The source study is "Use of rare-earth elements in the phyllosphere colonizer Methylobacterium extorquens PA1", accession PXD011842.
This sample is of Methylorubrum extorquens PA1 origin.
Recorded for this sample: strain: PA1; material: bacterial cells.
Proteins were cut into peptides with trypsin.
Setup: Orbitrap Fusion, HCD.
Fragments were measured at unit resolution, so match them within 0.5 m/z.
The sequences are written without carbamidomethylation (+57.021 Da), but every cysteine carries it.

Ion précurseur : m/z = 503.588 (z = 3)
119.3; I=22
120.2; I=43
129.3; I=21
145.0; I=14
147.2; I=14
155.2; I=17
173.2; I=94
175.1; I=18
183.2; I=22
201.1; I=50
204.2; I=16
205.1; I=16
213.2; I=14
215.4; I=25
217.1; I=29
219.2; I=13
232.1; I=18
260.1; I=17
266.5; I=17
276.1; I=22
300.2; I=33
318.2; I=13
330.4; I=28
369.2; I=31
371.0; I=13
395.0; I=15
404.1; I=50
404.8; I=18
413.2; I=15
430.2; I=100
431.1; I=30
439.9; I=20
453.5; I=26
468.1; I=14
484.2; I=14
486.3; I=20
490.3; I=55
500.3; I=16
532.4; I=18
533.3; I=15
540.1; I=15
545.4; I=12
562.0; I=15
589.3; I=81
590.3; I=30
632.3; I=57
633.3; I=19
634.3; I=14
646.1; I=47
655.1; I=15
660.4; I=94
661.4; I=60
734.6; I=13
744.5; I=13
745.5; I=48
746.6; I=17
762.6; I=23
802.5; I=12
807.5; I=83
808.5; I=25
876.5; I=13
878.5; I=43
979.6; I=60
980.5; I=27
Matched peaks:
120.2,imm F
173.2,a2
175.1,y1
183.2,b2-H2O
201.1,b2
232.1,y2
369.2,y3
404.1,y7 2+
413.2,b4-H2O
439.9,y8 2+
490.3,y9 2+
532.4,y4
540.1,y10 2+
562.0,b11-H2O 2+
589.3,y5
655.1,y12 2+
660.4,y6
807.5,y7
808.5,y7 isotope
878.5,y8
979.6,y9
980.5,y9 isotope
First choice: LSETVTAFAGYHGR 0.99
Modifications: none; Calculated monoisotopic mass: 1507.7419 Da; Explained intensity: 47%; Bond coverage: 11 of 13; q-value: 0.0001